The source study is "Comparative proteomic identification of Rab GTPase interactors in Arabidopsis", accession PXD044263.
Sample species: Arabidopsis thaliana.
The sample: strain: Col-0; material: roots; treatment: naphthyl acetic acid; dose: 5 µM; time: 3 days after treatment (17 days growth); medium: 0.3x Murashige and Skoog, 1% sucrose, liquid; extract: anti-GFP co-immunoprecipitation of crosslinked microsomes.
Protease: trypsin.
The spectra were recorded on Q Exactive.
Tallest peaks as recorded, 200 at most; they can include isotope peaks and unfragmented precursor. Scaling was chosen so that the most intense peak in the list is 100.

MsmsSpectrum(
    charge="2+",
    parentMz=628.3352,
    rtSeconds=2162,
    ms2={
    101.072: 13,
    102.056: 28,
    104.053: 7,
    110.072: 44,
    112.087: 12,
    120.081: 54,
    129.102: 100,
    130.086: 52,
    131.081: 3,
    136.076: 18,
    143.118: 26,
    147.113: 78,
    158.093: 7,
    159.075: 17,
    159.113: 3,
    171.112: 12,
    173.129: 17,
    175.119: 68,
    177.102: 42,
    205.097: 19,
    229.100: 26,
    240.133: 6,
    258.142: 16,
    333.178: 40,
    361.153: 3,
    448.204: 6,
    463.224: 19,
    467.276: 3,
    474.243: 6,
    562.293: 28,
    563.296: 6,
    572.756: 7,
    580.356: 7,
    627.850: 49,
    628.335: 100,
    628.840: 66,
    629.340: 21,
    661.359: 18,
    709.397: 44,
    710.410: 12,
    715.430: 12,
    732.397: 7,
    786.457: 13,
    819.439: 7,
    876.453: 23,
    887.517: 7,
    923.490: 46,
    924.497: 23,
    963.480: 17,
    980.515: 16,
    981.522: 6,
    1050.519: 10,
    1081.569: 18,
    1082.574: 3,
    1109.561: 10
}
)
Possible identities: {"(+26)-RGQVLEVDGEK": "tentative, 50%", "something else": "tentative, 50%"}
Ions assigned: 101.072 (imm. Q) | 102.056 (imm. E) | 112.087 (imm. R-NH3) | 129.102 (y1-H2O) | 130.086 (y1-NH3) | 147.113 (y1) | 258.142 (y2-H2O) | 333.178 (y3) | 448.204 (y4) | 467.276 (b4) | 580.356 (b5) | 628.335 (precursor++) | 628.840 (precursor++ iso1) | 629.340 (precursor++ iso2) | 709.397 (b6) | 923.490 (b8) | 924.497 (b8 iso1) | 963.480 (b9-NH3) | 980.515 (b9) | 981.522 (b9 iso1) | 1081.569 (a10) | 1082.574 (a10 iso1) | 1109.561 (b10)